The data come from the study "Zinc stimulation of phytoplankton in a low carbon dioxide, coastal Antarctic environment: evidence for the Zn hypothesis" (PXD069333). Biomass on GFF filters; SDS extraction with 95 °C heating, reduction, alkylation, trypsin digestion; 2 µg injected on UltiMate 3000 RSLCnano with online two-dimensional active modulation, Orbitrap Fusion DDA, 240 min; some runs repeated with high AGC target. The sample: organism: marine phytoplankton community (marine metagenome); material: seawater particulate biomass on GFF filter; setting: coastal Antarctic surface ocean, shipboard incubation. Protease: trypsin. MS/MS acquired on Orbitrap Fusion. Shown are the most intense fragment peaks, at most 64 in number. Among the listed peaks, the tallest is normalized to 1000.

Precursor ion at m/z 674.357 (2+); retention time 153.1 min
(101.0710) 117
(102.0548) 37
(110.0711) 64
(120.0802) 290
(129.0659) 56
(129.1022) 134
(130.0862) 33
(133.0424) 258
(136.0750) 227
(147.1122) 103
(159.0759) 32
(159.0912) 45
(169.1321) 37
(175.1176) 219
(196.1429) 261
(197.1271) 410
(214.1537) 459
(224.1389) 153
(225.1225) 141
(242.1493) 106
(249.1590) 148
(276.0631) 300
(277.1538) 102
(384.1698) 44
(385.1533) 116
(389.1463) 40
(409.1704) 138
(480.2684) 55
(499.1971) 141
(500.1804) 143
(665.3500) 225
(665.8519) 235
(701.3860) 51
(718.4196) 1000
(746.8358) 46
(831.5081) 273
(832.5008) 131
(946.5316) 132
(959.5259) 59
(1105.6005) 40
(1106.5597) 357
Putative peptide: QIC(cam)DIPSFLVR
Match confidence: very strong, 99%
Not ruled out: -
Modifications: carbamidomethylation on C3
Share of listed intensity explained: 69%
Backbone bonds with an ion: 5 of 10
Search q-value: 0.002
Order not shown by the fragments: Q1-I2, P6-V10
Identified fragments: [(101.07, "a1"), (120.08, "F immonium"), (133.04, "C(cam) immonium"), (175.12, "y1"), (214.15, "a2"), (224.14, "b2-H2O"), (225.12, "b2-NH3"), (242.15, "b2"), (276.06, "internal C(cam)D"), (384.17, "b3-H2O"), (385.15, "b3-NH3"), (389.15, "internal IC(cam)D"), (499.20, "b4-H2O"), (500.18, "b4-NH3"), (665.35, "parent-H2O 2+"), (665.85, "parent-H2O 2+ 13C"), (701.39, "y6-NH3"), (718.42, "y6"), (831.51, "y7"), (946.53, "y8"), (1106.56, "y9")]